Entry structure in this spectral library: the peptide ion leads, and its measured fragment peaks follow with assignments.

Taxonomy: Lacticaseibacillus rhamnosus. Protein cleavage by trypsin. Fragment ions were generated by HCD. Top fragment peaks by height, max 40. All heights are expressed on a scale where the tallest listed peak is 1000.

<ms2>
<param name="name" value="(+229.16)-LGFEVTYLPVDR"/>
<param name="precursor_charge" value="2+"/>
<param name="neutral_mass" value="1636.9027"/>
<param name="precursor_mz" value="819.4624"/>
<mz>1480.7864 1479.7804 1463.7876 1409.7555 1296.6656 1295.6665 1239.6310 1152.6477 1091.5721 1039.5679 1021.5562 962.5302 876.5055 863.4612 858.4935 810.4538 775.4551 767.6973 761.3450 676.3875 547.3447 491.3220 487.2784 486.2667 469.2406 400.2757 343.2544 315.2594 312.1546 250.6648 230.1703 228.8946 191.9257 191.9144 190.3385 176.1593 175.1190 169.1333 136.0757 122.8296</mz>
<ab>833 174 139 86 325 212 86 273 91 304 85 130 255 107 91 101 162 173 169 284 139 125 145 246 263 148 334 219 95 124 609 154 87 143 102 86 1000 84 212 84</ab>
<ann>"" "" "b11" "" "y11 iso1" "y11" "" "b8" "y9" "b7" "b7-H2O" "y8" "b6" "y7" "b6-H2O" "precursor-H2O++" "b5" "" "" "b4" "b3" "" "" "y4" "y4-NH3" "b2" "b1" "a1" "int. PVD" "" "cleaved tag" "" "" "" "" "" "y1" "" "imm Y" ""</ann>
</ms2>
Conf.: 99%

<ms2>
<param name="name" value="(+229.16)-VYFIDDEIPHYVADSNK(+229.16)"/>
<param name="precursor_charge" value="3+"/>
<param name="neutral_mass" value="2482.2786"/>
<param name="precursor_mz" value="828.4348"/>
<mz>1427.8589 1353.5177 1325.5236 1259.6600 1224.6340 1163.6055 1111.5542 1083.5544 1025.5468 982.5099 867.4899 862.4852 767.6952 767.6026 763.4146 761.3624 752.4511 729.8789 692.3798 630.3327 586.7972 577.3516 491.3203 491.2746 487.3014 398.1814 376.2736 329.2382 250.6644 250.6469 235.1188 230.1700 228.8896 207.1239 191.9147 191.9027 190.3416 151.6352 122.8235 110.0713</mz>
<ab>168 152 319 372 788 161 1000 186 696 406 209 722 212 497 600 220 182 223 249 528 165 401 186 356 220 202 165 201 197 271 646 370 567 445 215 251 147 164 178 146</ab>
<ann>"" "" "" "y9" "b8" "" "b7" "a7" "y7" "b6" "b5" "y6" "" "" "y5" "" "b4" "b10++" "y4" "y9++" "" "y3" "" "" "" "int. PHY" "y1" "b1" "" "" "int. PH" "cleaved tag" "" "int. PH-CO" "" "" "" "" "" "imm H"</ann>
</ms2>
Conf.: 99%

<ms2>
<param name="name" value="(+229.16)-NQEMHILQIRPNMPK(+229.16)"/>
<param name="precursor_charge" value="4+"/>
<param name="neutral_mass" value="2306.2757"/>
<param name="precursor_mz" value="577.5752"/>
<mz>2032.5596 1353.6387 1325.4720 1281.7493 1168.6692 869.4132 815.4661 788.4707 767.6781 767.6047 761.5076 761.4191 732.3547 719.9442 718.0615 663.3996 606.8566 601.3145 573.3203 525.9842 491.7520 491.3207 487.3430 487.3005 473.3289 472.2712 435.2104 421.2123 344.2129 250.6793 250.6640 250.6313 230.1710 228.8933 191.9245 191.9143 190.3683 151.6420 122.8290 110.0713</mz>
<ab>81 75 99 67 87 83 128 207 280 83 83 110 688 436 98 1000 290 465 91 114 69 203 157 76 202 115 472 184 92 97 89 80 124 100 94 87 82 82 116 887</ab>
<ann>"" "" "" "" "" "b5" "y5" "y11++" "" "" "" "" "b4" "y10++" "" "y9++" "y8++" "b3" "precursor-NH3++++" "y11+++" "b6++" "" "" "" "y2" "b2" "b5++" "" "b1" "" "" "" "cleaved tag" "" "" "" "" "" "" "imm H"</ann>
</ms2>
Conf.: 99%